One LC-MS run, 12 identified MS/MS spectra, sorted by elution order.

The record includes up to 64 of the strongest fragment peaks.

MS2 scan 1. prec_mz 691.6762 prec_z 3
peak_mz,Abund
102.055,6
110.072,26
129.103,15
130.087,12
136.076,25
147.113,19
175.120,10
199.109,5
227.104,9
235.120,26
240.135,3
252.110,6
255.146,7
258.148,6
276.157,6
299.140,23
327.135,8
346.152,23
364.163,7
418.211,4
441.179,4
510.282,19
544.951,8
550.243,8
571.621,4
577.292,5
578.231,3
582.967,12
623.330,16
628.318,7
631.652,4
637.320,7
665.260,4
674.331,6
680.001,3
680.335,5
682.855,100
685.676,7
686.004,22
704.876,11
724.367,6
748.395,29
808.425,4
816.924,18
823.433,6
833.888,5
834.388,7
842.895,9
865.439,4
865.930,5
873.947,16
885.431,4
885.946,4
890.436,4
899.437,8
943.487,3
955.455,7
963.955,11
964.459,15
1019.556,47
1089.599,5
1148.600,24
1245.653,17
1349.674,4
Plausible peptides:
1. YYNHSGYVGGLRETSLEK (confidence 99%)
PTMs: none; Chemical formula: C92H137N25O30; Matched intensity: 46%; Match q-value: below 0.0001; Source protein: Large ribosomal subunit protein uL13 (rplM, Q728T4); Taxon: Nitratidesulfovibrio vulgaris; Observed mass: 2072.007 Da
Assigned peaks: 102.055 Imm-E, 110.072 Imm-H, 129.103 y1-H2O, 130.087 y1-NH3, 136.076 Imm-Y, 147.113 y1, 258.148 y2-H2O, 276.157 y2, 299.140 a2, 327.135 b2, 441.179 b3, 544.951 y15³⁺, 582.967 y16³⁺, 637.320 y17³⁺, 685.676 parent-H2O³⁺, 686.004 parent-NH3³⁺, 704.876 y13²⁺, 748.395 y14²⁺, 816.924 y15²⁺, 833.888 b15-H2O²⁺, 834.388 b15-NH3²⁺, 842.895 b15²⁺, 865.439 y16-NH3²⁺, 873.947 y16²⁺, 890.436 b16-H2O²⁺, 899.437 b16²⁺, 963.955 b17²⁺, 964.459 b17²⁺ M+1, 1089.599 y10
Probable co-eluting peptide: HPEPVVTYVADR [z=2] - 175.120 y1, 235.120 b2, 364.163 b3, 724.367 y6, 823.433 y7, 1019.556 y9, 1148.600 y10, 1245.653 y11

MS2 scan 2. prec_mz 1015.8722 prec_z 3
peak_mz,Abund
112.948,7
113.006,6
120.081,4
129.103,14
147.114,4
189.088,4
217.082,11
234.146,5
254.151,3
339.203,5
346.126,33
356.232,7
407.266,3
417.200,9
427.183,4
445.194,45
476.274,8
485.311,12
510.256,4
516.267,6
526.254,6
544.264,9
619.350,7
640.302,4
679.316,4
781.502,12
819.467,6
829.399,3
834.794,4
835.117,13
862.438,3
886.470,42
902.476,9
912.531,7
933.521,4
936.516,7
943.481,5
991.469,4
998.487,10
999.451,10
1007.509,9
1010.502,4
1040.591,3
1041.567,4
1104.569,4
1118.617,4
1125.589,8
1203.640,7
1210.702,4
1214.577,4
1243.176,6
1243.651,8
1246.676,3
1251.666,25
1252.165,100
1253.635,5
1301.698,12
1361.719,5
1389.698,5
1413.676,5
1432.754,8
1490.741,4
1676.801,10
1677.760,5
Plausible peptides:
1. SEEVVPGVFYDTKGNNVAVQMPAKPLQK (confidence 90%)
PTMs: none; Chemical formula: C136H217N35O42S; Matched intensity: 38%; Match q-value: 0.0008; Source protein: Large ribosomal subunit protein bL25 (rplY, Q72BR0); Taxon: Nitratidesulfovibrio vulgaris; Observed mass: 3044.595 Da
Assigned peaks: 120.081 Imm-F, 129.103 y1-H2O, 147.114 y1, 189.088 a2, 217.082 b2, 254.151 internal VPG, 339.203 internal PLQ, 346.126 b3, 417.200 a4, 427.183 b4-H2O, 445.194 b4, 485.311 y4, 516.267 a5, 526.254 b5-H2O, 544.264 b5, 679.316 internal PGVFYD, 781.502 y7, 912.531 y8, 1040.591 y9, 1210.702 y11, 1251.666 y23²⁺, 1490.741 b14-H2O

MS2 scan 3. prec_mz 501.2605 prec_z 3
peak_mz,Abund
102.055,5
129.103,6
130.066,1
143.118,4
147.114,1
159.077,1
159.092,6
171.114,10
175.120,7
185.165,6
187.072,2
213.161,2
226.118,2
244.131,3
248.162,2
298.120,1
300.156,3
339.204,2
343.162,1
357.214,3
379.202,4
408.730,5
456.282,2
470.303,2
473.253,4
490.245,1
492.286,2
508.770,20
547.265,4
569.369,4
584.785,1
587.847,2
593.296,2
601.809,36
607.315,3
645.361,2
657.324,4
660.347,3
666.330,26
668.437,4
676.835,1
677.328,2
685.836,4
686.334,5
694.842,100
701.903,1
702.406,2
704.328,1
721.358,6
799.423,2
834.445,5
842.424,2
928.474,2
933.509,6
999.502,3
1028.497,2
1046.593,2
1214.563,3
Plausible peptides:
1. LGEWAERIGWER (confidence 99%)
PTMs: none; Chemical formula: C68H100N20O19; Matched intensity: 75%; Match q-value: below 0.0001; Source protein: Sulfite reductase, dissimilatory-type subunit beta (dsvB, P45575); Taxon: Nitratidesulfovibrio vulgaris; Observed mass: 1500.760 Da
Assigned peaks: 102.055 Imm-E, 143.118 a2, 159.077 internal GE-CO, 159.092 Imm-W, 171.114 b2, 175.120 y1, 187.072 internal GE, 300.156 b3, 408.730 y6²⁺, 473.253 y7²⁺, 490.245 y3, 508.770 y8²⁺, 547.265 y4, 593.296 y9-NH3²⁺, 601.809 y9²⁺, 657.324 y10-H2O²⁺, 660.347 y5, 666.330 y10²⁺, 685.836 y11-H2O²⁺, 686.334 y11-NH3²⁺, 694.842 y11²⁺, 799.423 y6-NH3, 842.424 b7, 928.474 y7-NH3, 999.502 y8-NH3
Probable co-eluting peptide: VLDKIVINDIMTK [z=3] - 147.114 y1, 213.161 b2, 248.162 y2, 379.202 y3, 456.282 b4, 492.286 y4, 569.369 b5, 607.315 y5, 668.437 b6, 721.358 y6, 834.445 y7, 933.509 y8, 1046.593 y9

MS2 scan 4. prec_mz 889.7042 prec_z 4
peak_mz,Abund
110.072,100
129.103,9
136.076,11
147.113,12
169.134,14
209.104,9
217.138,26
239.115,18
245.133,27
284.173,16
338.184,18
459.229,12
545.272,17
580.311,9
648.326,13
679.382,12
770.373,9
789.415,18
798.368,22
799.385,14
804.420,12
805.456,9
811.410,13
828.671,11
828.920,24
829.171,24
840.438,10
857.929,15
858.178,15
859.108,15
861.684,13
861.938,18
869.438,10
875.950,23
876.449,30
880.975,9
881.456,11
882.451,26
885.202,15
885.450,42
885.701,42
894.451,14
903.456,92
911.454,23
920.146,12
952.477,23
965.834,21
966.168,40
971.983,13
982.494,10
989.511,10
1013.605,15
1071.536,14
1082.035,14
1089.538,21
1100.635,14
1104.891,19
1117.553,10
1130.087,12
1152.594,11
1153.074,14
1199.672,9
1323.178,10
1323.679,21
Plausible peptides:
1. LMVDMAHIAGLVAAGYHPSPVQHAHYTTTTTHK (confidence 99%)
PTMs: none; Chemical formula: C158H243N45O45S2; Matched intensity: 77%; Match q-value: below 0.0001; Source protein: Serine hydroxymethyltransferase (glyA, Q72CT0); Taxon: Nitratidesulfovibrio vulgaris; Observed mass: 3554.788 Da
Assigned peaks: 110.072 Imm-H, 129.103 y1-H2O, 136.076 Imm-Y, 147.113 y1, 209.104 internal AH, 217.138 a2, 245.133 b2, 284.173 y2, 459.229 b4, 545.272 y9²⁺, 648.326 y17³⁺, 770.373 a7, 789.415 y7, 798.368 b7, 811.410 y14²⁺, 828.671 y31⁴⁺, 828.920 y31⁴⁺ M+1, 829.171 y31⁴⁺ M+2, 875.950 b17²⁺, 876.449 b17²⁺ M+1, 882.451 y25³⁺, 885.202 parent-H2O⁴⁺, 885.450 parent-NH3⁴⁺, 885.701 parent-NH3⁴⁺ M+1, 894.451 y16-H2O²⁺, 903.456 y16²⁺, 911.454 b8, 920.146 y26³⁺, 952.477 y8, 965.834 y27³⁺, 966.168 y27³⁺ M+1, 971.983 y17²⁺, 982.494 b9, 989.511 y28³⁺, 1071.536 y30³⁺, 1082.035 y19²⁺, 1089.538 y9, 1117.553 y20²⁺, 1130.087 b22²⁺, 1152.594 b11, 1153.074 y21²⁺, 1323.178 y25²⁺, 1323.679 y25²⁺ M+1
Probable co-eluting peptide: THVIEVSPGGLLTITGGK [z=2] - 239.115 b2, 338.184 b3, 580.311 b5, 679.382 b6, 1013.605 y11, 1100.635 y12

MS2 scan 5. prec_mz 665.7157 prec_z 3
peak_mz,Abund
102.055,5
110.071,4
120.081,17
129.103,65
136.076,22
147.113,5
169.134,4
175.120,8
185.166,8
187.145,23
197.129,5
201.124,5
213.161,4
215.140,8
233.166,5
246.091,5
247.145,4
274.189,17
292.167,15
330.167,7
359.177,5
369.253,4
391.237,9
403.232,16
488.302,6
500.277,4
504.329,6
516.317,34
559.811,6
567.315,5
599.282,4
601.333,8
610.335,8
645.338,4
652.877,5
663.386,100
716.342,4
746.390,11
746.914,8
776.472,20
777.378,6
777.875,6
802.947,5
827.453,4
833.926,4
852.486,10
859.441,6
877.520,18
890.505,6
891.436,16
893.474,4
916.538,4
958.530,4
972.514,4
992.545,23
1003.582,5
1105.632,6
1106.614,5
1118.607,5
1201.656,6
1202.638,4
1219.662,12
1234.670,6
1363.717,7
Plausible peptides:
1. YKVLKEEIDTIFLEVR (confidence 99%)
PTMs: none; Chemical formula: C93H151N21O27; Matched intensity: 68%; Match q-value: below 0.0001; Source protein: endopeptidase La (DVU_1472, Q72C12); Taxon: Nitratidesulfovibrio vulgaris; Observed mass: 1994.125 Da
Assigned peaks: 102.055 Imm-E, 120.081 Imm-F, 136.076 Imm-Y, 175.120 y1, 185.166 internal VL-CO, 187.145 internal TI-CO, 197.129 internal TI-H2O, 213.161 internal VL, 215.140 internal TI, 274.189 y2, 292.167 b2, 330.167 internal IDT, 391.237 b3, 403.232 y3, 500.277 internal LKEE, 516.317 y4, 559.811 b9²⁺, 601.333 b10-H2O²⁺, 610.335 b10²⁺, 663.386 y5, 776.472 y6, 802.947 y13²⁺, 852.486 y14²⁺, 877.520 y7, 890.505 b7, 916.538 y15²⁺, 992.545 y8, 1003.582 b8, 1105.632 y9, 1118.607 b9, 1201.656 b10-H2O, 1202.638 b10-NH3, 1219.662 b10, 1234.670 y10, 1363.717 y11

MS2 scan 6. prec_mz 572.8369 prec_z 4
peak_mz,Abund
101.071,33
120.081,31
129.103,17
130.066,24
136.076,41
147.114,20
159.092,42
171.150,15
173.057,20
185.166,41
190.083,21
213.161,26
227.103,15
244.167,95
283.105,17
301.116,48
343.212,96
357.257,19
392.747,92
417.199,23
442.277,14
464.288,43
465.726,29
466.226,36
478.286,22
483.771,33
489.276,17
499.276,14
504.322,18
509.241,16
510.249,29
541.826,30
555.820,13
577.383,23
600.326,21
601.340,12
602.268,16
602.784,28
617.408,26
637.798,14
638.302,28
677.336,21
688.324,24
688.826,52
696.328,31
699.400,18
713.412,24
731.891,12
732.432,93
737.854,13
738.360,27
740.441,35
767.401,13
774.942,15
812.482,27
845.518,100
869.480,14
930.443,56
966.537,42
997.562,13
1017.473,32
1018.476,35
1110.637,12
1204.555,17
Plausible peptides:
1. VLIQRENKDLLPEYLGFLK (confidence 90%)
PTMs: none; Chemical formula: C107H174N26O29; Matched intensity: 20%; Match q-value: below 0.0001; Source protein: Chaperone protein HtpG (htpG, Q728G0); Taxon: Nitratidesulfovibrio vulgaris; Observed mass: 2287.318 Da
Assigned peaks: 101.071 Imm-Q, 120.081 Imm-F, 129.103 y1-H2O, 136.076 Imm-Y, 147.114 y1, 185.166 a2, 213.161 b2, 464.288 y4, 483.771 y8²⁺, 740.441 y6, 774.942 b13²⁺, 869.480 y7, 966.537 y8
Probable co-eluting peptide: RKEWIVVTAWSPHWMFGR [z=4] - 510.249 y4, 600.326 b4, 696.328 y5, 713.412 b5, 812.482 b6, 930.443 y7, 1017.473 y8

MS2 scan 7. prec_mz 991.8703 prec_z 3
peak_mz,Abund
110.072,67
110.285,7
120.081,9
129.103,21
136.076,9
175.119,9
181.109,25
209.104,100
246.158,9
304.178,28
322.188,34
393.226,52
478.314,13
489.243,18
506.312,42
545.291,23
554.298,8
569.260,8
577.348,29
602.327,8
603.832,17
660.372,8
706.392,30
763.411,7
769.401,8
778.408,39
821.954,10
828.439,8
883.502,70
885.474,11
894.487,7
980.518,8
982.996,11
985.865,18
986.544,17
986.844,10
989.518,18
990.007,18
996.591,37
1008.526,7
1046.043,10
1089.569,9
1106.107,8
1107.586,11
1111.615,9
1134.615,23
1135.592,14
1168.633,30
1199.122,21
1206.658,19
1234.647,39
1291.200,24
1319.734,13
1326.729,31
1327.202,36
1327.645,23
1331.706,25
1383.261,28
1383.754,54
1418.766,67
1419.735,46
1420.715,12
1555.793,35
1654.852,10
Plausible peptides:
1. HALALAEGGSTVVLVHSYGDIPALIGGEAR (confidence 99%)
PTMs: none; Chemical formula: C132H213N37O41; Matched intensity: 83%; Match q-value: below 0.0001; Source protein: Universal stress protein family (DVU_0423, Q72EZ5); Taxon: Nitratidesulfovibrio vulgaris; Observed mass: 2972.589 Da
Assigned peaks: 110.072 Imm-H, 136.076 Imm-Y, 175.119 y1, 181.109 a2, 209.104 b2, 246.158 y2, 304.178 b3-H2O, 322.188 b3, 393.226 b4, 478.314 a5, 489.243 y5, 506.312 b5, 545.291 b12-H2O²⁺, 554.298 b12²⁺, 577.348 b6, 602.327 y6, 603.832 b13²⁺, 660.372 b14²⁺, 706.392 b7, 763.411 b8, 769.401 y15-H2O²⁺, 778.408 y15²⁺, 821.954 b17²⁺, 883.502 y9, 894.487 b18-H2O²⁺, 980.518 b20-H2O²⁺, 985.865 parent-H2O³⁺, 989.518 b20²⁺, 996.591 y10, 1008.526 b11, 1046.043 b21²⁺, 1089.569 b12-H2O, 1106.107 y22²⁺, 1107.586 b12, 1111.615 y11, 1134.615 y23²⁺, 1168.633 y12, 1199.122 y24²⁺, 1206.658 b13, 1234.647 y25²⁺, 1291.200 y26²⁺, 1319.734 b14, 1326.729 y27²⁺, 1331.706 y13, 1383.261 y28²⁺, 1383.754 y28²⁺ M+1, 1418.766 y29²⁺, 1555.793 y15, 1654.852 y16

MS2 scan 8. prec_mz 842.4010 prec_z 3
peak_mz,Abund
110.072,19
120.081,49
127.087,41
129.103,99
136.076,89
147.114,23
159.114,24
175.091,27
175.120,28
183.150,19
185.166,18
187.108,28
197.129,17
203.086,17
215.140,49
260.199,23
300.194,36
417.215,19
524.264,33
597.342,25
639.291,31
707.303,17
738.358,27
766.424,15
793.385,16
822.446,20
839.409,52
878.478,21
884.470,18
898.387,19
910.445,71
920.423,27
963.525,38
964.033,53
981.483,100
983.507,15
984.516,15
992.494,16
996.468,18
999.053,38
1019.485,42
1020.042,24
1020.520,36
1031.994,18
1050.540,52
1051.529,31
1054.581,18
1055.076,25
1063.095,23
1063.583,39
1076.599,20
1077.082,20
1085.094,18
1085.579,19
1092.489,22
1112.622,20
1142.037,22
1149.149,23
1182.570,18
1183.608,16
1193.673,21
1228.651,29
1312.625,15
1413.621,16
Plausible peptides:
1. ELGYAPEHSFENGLAATVDWYR (confidence 90%)
PTMs: none; Chemical formula: C115H161N29O36; Matched intensity: 34%; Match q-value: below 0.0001; Source protein: dTDP-glucose 4,6-dehydratase (rfbB, Q72CB9); Taxon: Nitratidesulfovibrio vulgaris; Observed mass: 2524.181 Da
Assigned peaks: 110.072 Imm-H, 120.081 Imm-F, 136.076 Imm-Y, 175.120 y1, 215.140 a2, 524.264 y3, 639.291 y4, 707.303 b13-H2O²⁺, 738.358 y5, 839.409 y6, 910.445 y7, 981.483 y8, 996.468 y17²⁺, 1031.994 y18²⁺, 1142.037 y20²⁺, 1413.621 b13-H2O

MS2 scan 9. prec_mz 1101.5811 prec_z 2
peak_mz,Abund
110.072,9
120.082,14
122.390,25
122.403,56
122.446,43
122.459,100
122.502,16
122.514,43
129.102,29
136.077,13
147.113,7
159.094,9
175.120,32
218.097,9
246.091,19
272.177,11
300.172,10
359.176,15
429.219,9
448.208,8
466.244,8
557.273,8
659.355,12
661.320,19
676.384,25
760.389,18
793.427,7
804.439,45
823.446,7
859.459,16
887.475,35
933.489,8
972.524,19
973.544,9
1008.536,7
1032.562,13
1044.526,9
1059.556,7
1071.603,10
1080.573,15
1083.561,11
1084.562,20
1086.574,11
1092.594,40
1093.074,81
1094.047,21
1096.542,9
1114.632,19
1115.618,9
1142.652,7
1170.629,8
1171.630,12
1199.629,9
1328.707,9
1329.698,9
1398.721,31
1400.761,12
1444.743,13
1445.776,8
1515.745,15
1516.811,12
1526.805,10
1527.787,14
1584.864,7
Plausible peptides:
1. WLEQLASWRVEQPLGFSR (confidence 99%)
PTMs: none; Chemical formula: C102H152N28O27; Matched intensity: 40%; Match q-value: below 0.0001; Source protein: Acetolactate synthase (ilvB-2, Q3V892); Taxon: Nitratidesulfovibrio vulgaris; Observed mass: 2201.148 Da
Assigned peaks: 120.082 Imm-F, 159.094 Imm-W, 175.120 y1, 272.177 a2, 300.172 b2, 429.219 b3, 466.244 y4, 557.273 b4, 659.355 y6-NH3, 676.384 y6, 804.439 y7, 823.446 y14²⁺, 887.475 y15²⁺, 933.489 y8, 1008.536 y17²⁺, 1032.562 y9, 1092.594 parent-H2O²⁺, 1093.074 parent-NH3²⁺, 1170.629 y10-H2O, 1171.630 y10-NH3, 1398.721 b11, 1444.743 y12-NH3, 1515.745 y13-NH3, 1526.805 b12

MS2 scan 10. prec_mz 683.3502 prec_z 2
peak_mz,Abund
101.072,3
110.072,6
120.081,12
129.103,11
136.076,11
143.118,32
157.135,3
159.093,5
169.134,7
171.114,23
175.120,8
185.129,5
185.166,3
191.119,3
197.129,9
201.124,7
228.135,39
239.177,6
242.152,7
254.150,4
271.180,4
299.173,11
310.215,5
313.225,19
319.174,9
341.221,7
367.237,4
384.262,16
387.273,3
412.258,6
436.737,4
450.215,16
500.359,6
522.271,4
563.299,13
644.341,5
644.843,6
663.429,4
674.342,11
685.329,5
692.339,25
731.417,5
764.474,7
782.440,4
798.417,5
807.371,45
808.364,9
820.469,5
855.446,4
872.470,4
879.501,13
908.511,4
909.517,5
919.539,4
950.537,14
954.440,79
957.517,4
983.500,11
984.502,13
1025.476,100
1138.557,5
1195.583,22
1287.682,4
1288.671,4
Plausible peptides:
1. GLGLAFDEIMSGR (confidence 99%)
PTMs: none; Chemical formula: C59H96N16O19S; Matched intensity: 65%; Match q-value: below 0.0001; Source protein: Response regulator/sensory box/HDIG domain protein (DVU_2933, Q727C2); Taxon: Nitratidesulfovibrio vulgaris; Observed mass: 1364.686 Da
Assigned peaks: 120.081 Imm-F, 143.118 a2, 157.135 internal LA-CO, 171.114 b2, 175.120 y1, 185.129 internal LA, 228.135 b3, 242.152 internal GLA, 313.225 a4, 319.174 y3, 341.221 b4, 384.262 a5, 412.258 b5, 450.215 y4, 563.299 y5, 692.339 y6, 807.371 y7, 954.440 y8, 1025.476 y9, 1138.557 y10, 1195.583 y11
Probable co-eluting peptide: VGDHLYLGQIADTYLVLR [z=3] - 387.273 y3, 500.359 y4, 522.271 b5, 685.329 b6, 764.474 y6, 798.417 b7, 855.446 b8, 879.501 y7, 950.537 y8, 983.500 b9

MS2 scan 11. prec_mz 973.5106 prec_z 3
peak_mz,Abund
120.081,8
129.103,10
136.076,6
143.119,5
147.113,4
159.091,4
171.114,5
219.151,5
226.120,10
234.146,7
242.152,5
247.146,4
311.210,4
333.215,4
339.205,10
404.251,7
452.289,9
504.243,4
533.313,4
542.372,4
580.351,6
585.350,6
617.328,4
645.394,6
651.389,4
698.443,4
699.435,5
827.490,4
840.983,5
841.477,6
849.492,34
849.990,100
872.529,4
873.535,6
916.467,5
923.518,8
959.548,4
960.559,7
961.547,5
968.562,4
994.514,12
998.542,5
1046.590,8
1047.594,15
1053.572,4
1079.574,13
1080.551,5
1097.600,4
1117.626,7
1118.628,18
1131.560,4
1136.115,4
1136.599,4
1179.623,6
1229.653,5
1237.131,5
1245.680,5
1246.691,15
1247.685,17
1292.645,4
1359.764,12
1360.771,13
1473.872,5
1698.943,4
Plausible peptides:
1. FGLQDSLGIGVAIEEEYVGHDFPAKVK (confidence 90%)
PTMs: none; Chemical formula: C134H204N32O41; Matched intensity: 18%; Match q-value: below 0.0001; Source protein: Sulfite reductase, assimilatory-type (DVU_1597, Q05805); Taxon: Nitratidesulfovibrio vulgaris; Observed mass: 2917.510 Da
Assigned peaks: 120.081 Imm-F, 129.103 y1-H2O, 136.076 Imm-Y, 147.113 y1, 542.372 y5, 916.467 y16²⁺, 923.518 y8-H2O, 994.514 y18²⁺, 998.542 y9, 1079.574 y20²⁺, 1097.600 y10, 1136.115 y21²⁺, 1179.623 y22²⁺, 1237.131 y23²⁺, 1292.645 y24-NH3²⁺
Probable co-eluting peptide: VFPGALLQASSGAVLQAVSK [z=2] - 234.146 y2, 247.146 b2, 333.215 y3, 404.251 y4, 645.394 y6, 959.548 y10, 1046.590 y11, 1117.626 y12, 1245.680 y13

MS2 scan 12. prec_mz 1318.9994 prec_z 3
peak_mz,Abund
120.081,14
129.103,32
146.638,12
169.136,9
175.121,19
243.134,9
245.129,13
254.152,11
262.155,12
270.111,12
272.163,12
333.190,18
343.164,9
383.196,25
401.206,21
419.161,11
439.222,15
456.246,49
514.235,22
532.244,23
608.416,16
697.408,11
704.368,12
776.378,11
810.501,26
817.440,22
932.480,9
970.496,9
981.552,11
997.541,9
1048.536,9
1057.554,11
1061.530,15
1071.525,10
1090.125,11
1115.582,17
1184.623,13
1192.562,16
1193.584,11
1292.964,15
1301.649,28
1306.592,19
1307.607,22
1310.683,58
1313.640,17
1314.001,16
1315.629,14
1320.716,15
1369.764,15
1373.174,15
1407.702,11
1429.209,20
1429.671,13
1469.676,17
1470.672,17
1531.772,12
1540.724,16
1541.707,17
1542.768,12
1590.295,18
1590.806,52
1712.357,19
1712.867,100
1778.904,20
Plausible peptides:
1. LGTEMPFPLIIRPAFTMGGTGGGIAYNMEDLEEIASR (confidence 90%)
PTMs: none; Chemical formula: C175H276N44O54S3; Matched intensity: 40%; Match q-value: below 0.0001; Source protein: Carbamoyl phosphate synthase large chain (carB, Q72FQ1); Taxon: Nitratidesulfovibrio vulgaris; Observed mass: 3953.976 Da
Assigned peaks: 120.081 Imm-F, 175.121 y1, 245.129 y2-NH3, 254.152 b3-H2O, 262.155 y2, 272.163 b3, 333.190 y3, 383.196 b4-H2O, 401.206 b4, 419.161 internal GTEM, 514.235 b5-H2O, 532.244 b5, 704.368 y6, 776.378 b7, 817.440 y7, 932.480 y8, 1057.554 b20-NH3²⁺, 1061.530 y9, 1192.562 y10, 1306.592 y11, 1373.174 b27-H2O²⁺, 1469.676 y12, 1470.672 y12 M+1, 1540.724 y13, 1590.295 y30²⁺, 1590.806 y30²⁺ M+1, 1712.357 y32²⁺

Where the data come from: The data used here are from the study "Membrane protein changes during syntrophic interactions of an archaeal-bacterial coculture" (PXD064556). The study covers Nitratidesulfovibrio vulgaris str. Hildenborough and Methanococcus maripaludis S2. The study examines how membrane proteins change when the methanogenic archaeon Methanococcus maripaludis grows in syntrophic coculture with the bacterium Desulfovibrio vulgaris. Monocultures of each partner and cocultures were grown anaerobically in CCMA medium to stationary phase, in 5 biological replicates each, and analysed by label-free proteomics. Recorded for this sample: material: whole cells; medium: CCMA medium, anaerobic, 37 °C; time: stationary phase. Digested with trypsin. MS instrument: Orbitrap Exploris 480 | fragmentation: HCD.